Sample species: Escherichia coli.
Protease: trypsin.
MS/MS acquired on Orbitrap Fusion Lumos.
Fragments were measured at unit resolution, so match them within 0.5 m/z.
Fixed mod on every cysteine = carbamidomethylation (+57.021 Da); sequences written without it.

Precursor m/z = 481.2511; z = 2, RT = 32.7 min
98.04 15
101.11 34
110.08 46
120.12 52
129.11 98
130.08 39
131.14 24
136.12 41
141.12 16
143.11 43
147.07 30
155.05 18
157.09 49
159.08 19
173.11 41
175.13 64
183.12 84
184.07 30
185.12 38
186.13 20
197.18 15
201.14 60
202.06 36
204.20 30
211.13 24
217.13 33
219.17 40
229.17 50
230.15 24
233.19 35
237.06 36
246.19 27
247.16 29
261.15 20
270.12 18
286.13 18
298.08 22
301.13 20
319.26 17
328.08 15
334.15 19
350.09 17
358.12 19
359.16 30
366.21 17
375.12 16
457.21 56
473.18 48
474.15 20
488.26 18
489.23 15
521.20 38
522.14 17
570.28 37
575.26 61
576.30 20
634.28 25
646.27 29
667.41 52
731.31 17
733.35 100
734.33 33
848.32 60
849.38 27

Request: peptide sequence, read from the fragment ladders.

The 2+ precursor ion, m/z 481.2511, has neutral mass 960.488 Da.

With water plus a proton (19.018) as the starting point, the y ladder from the C-terminus reads:
y1 175.13: +156.11 = R
y2 246.19: +71.06 = A
y3 359.16: +112.97 = L/I
y4 488.26: +129.10 = E
y5 575.26: +87.00 = S
y6 646.27: +71.01 = A
y7 733.35: +87.08 = S
y8 848.32: +114.97 = D
What remains between the final y ion and the whole peptide (MH+)? 113.17 = L/I

So the match is LDSASEIAR, and its mass works out to 960.488 Da. The ladders do not distinguish L from I.

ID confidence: secure, 99%
Fragment matches: y1-H2O (157.09); y1 (175.13); a2 (201.14); b2-H2O (211.13); b2 (229.17); y2 (246.19); b3-H2O (298.08); y3 (359.16); y4 (488.26); y5 (575.26); y5 13C (576.30); y6 (646.27); y7 (733.35); y7 13C (734.33); y8 (848.32); y8 13C (849.38)